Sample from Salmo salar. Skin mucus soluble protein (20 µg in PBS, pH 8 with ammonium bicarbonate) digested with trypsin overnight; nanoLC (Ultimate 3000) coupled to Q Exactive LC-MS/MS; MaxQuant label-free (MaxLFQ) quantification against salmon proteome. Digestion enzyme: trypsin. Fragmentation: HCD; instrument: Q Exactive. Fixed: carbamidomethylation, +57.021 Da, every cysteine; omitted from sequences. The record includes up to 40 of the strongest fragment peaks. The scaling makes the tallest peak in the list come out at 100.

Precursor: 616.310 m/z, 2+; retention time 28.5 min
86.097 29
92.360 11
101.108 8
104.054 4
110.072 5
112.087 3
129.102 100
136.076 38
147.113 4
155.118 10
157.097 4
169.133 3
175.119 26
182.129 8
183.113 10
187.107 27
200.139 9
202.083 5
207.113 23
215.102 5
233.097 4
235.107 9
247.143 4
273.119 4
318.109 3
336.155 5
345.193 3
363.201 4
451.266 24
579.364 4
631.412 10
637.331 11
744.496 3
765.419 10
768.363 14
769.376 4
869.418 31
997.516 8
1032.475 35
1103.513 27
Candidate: KAYTMADYLR
ID confidence: 99%
Mods: none; Formula: C55H86N14O16S; Monoisotopic mass: 1230.6067 Da; Matched intensity: 60%; Cleavages seen: 7 of 9; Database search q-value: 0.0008; Neutral mass: 1230.605 Da; Order not fixed by the main ion series: A6-D7, Y8-L9
Peaks accounted for: 136.076 is imm Y | 1032.475 is y8 | 869.418 is y7 | 86.097 is imm L/I | 1103.513 is y9 | 175.119 is y1 | 451.266 is y3 | 207.113 is AY-CO internal | 768.363 is y6 | 637.331 is y5 | 183.113 is b2-NH3 | 200.139 is b2 | 235.107 is AY internal | 101.108 is a1 | 182.129 is b2-H2O | 336.155 is AYT internal | 104.054 is imm M | 233.097 is TM internal | 363.201 is b3 | 345.193 is b3-H2O | 318.109 is MAD internal | 112.087 is imm R-NH3